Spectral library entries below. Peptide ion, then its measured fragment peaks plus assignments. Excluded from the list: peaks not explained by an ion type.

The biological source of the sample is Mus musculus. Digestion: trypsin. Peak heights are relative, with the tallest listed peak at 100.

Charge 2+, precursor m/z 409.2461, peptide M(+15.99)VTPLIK
129.1022 100 y1-H2O
130.0863 49 y1-NH3
147.1128 68 y1
183.1129 12 b2-CH4SO
219.1160 39 a2
247.1103 14 b2
260.1962 24 y2
284.1608 18 b3-CH4SO
294.1812 11 internal-TPL-H2O
312.1926 12 internal-TPL
324.2286 5 internal-PLI
348.1587 7 b3
373.2815 5 y3
377.2475 60 precursor-CH4SO²⁺
425.2765 6 internal-TPLI
470.3328 37 y4
494.2962 17 b5-CH4SO
553.3688 7 y5-H2O
571.3822 30 y5
670.4522 7 y6
Estimated confidence: firm

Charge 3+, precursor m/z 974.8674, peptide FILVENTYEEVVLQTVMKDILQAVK
101.0714 7 imm. Q
120.0809 66 imm. F
129.1022 17 y1-H2O
130.0861 5 y1-NH3
136.0756 17 imm. Y
147.1129 12 y1
183.1116 4 internal-TV-H2O
185.1652 24 internal-LV-CO
199.1807 6 internal-IL-CO
201.1227 7 internal-TV
213.1600 19 internal-LV
227.1747 9 internal-IL
229.1180 7 internal-VE
233.1646 100 a2
242.1502 5 internal-LQ
244.0935 4 internal-EN
246.1808 6 y2
261.1594 98 b2
299.1719 7 internal-QAV
317.2183 11 y3
327.1299 7 internal-ENT-H2O
342.2041 9 internal-LVE
345.1411 5 internal-ENT
374.2437 49 b3
445.2742 7 y4
473.3145 7 b4
508.2032 6 internal-ENTY
521.2218 5 internal-YEEV
558.3600 7 y5
671.4419 8 y6
786.4685 6 y7
793.4805 6 y14²⁺
843.0059 4 y15²⁺
907.5207 8 y16²⁺
914.5720 6 y8
972.0410 13 y17²⁺
1045.6122 13 y9
1053.5835 16 y18²⁺
1104.1084 9 y19²⁺
1144.6675 9 y10
1152.6210 6 y20-NH3²⁺
1161.1271 11 y20²⁺
1216.6429 5 y21-H2O²⁺
1217.1384 9 y21-NH3²⁺
1225.6528 17 y21²⁺
1245.7405 16 y11
1275.1876 12 y22²⁺
1322.7192 5 y23-H2O²⁺
1331.7126 11 y23²⁺
1356.7537 8 y12-NH3
1373.7733 16 y12
1486.8608 23 y13
1585.9421 15 y14
Estimated confidence: firm

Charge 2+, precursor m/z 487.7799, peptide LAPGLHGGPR
110.0715 21 imm. H
112.0869 4 imm. R-NH3
127.0862 6 internal-PG-CO
141.1015 3 internal-AP-CO
143.1177 15 internal-GL-CO
155.0811 13 internal-PG
157.1089 2 y1-H2O
157.1334 11 a2
158.0921 6 y1-NH3
169.0968 3 internal-AP
171.1128 6 internal-GL
175.1189 33 y1
185.1286 6 b2
195.0880 2 internal-HG
226.1175 3 internal-APG
262.1395 10 y5²⁺
268.1665 5 internal-PGL
318.6802 3 y6²⁺
329.1929 2 y3
347.1931 9 y7²⁺
386.2140 15 y4
395.7190 100 y8²⁺
405.2206 3 internal-PGLH
431.2383 13 y9²⁺
479.2630 3 precursor-NH3²⁺
523.2733 18 y5
636.3536 4 y6
693.3766 15 y7
790.4309 26 y8
861.4604 4 y9
Estimated confidence: firm

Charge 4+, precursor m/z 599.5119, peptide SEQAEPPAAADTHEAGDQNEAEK
101.0714 55 imm. Q
102.0553 38 imm. E
110.0715 37 imm. H
129.1023 100 y1-H2O
130.0862 24 y1-NH3
147.1128 54 y1
189.0869 87 a2
217.0812 79 b2
258.1437 43 y2-H2O
345.1404 71 b3
416.1764 52 b4
458.2236 33 y4-H2O
527.2079 29 b5-H2O
545.2198 75 b5
585.2580 22 y17³⁺
590.2808 19 y5
614.2679 34 y11²⁺
617.6073 46 y18³⁺
642.2718 50 b6
664.7868 41 y12²⁺
718.3353 32 y6
722.3052 26 y13²⁺
757.8176 38 y14²⁺
793.3391 67 y15²⁺
810.3614 19 b8
828.8576 48 y16²⁺
877.3832 62 y17²⁺
890.3829 53 y8
925.9130 27 y18²⁺
961.4231 64 y9
1090.4636 55 y10
Estimated confidence: firm

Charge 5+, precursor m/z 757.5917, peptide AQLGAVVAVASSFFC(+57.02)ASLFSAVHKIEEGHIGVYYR
110.0715 9 imm. H
120.0809 100 imm. F
133.0427 8 imm. C(cam)
136.0754 19 imm. Y
143.1175 14 internal-LG-CO
171.1127 21 internal-LG
175.1184 12 y1
183.0762 21 b2-NH3
200.1027 57 b2
201.1234 6 internal-SL
207.1119 10 internal-SF-CO
228.1338 11 internal-GAV
232.0745 6 internal-C(+57.02)A
235.1065 7 internal-SF
242.1496 17 internal-QL
270.1808 7 internal-AVV
299.1704 9 internal-QLG
304.1284 9 internal-SSF-H2O
308.1067 14 internal-FC(+57.02)
313.1860 13 b3
322.1384 6 internal-SSF
327.2035 7 internal-GAVV
341.2179 11 internal-LGAV
501.2418 6 y3
523.2903 6 b6-NH3
540.3154 16 b6
639.3846 21 b7
657.3298 27 y5
669.0122 6 y17³⁺
693.3893 6 b8-NH3
710.4190 38 b8
732.3866 8 y12²⁺
735.7203 19 y19³⁺
759.3927 15 y20³⁺
770.4239 14 y6
800.9155 14 y13²⁺
809.4926 14 b9
812.7377 27 y21³⁺
850.4417 9 y14²⁺
861.7768 17 y22³⁺
880.5261 7 b10
907.4674 6 y7
929.4835 24 y16²⁺
964.4943 12 y8
992.4876 14 y26³⁺
1003.0176 30 y17²⁺
1059.5515 20 y18²⁺
1093.5366 8 y9
1094.5465 9 y19-NH3²⁺
1103.0811 36 y19²⁺
1138.6008 31 y20²⁺
1218.6090 25 y21²⁺
1222.5778 10 y10
1292.1520 17 y22²⁺
1292.6431 32 y22²⁺ iso1
1335.6580 10 y11
1463.7592 6 y12
Estimated confidence: firm